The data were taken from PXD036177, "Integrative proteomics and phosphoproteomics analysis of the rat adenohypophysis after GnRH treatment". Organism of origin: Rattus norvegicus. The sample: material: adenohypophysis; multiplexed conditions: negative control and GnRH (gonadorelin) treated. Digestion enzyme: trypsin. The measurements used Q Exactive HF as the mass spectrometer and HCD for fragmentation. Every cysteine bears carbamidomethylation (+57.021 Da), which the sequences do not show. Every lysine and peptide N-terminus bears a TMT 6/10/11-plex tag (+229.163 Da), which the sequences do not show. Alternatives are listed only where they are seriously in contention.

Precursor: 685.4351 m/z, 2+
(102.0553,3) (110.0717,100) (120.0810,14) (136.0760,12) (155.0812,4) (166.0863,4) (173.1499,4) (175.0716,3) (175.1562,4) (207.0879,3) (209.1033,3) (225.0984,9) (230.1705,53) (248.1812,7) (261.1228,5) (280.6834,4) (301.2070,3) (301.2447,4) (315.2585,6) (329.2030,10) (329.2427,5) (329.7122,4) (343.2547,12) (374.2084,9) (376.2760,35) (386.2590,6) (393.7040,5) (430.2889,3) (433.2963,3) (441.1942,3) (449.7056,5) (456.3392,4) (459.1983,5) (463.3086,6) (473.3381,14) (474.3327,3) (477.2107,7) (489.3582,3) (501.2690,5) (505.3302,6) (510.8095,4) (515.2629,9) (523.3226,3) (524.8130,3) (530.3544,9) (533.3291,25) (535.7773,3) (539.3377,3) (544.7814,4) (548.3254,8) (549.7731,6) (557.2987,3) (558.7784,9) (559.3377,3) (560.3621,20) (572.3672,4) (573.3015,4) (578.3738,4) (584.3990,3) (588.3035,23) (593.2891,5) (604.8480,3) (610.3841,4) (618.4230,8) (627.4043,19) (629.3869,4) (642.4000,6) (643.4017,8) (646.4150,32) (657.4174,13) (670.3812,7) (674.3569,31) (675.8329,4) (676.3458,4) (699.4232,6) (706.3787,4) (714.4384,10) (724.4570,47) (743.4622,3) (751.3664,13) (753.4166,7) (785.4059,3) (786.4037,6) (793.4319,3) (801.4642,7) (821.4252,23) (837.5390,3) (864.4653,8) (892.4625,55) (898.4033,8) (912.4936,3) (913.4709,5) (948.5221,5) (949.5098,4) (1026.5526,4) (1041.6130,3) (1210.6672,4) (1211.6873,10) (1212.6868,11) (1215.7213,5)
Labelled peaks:
230.1705: whole tag
724.4570: y5
376.2760: y1
646.4150: b4
533.3291: b3
627.4043: y4
120.0810: imm. F
530.3544: y3
505.3302: a3
386.2590: b2
329.2427: b1
301.2447: a1
610.3841: y4-NH3
1041.6130: y8
837.5390: y6
433.2963: y2
743.4622: b5
Top candidate: VGFLPPPGK (confidence 0.99)
Modifications: only the fixed ones
Molecular formula: C61[13C]8H110N12[15N]2O14
Calculated mass: 1368.8535 Da
Precursor error: +1.6 ppm
Intensity explained: 28%
Cleavages seen: 8 of 8
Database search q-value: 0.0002
Observed mass: 1368.856 Da
Stretches of unproven order: none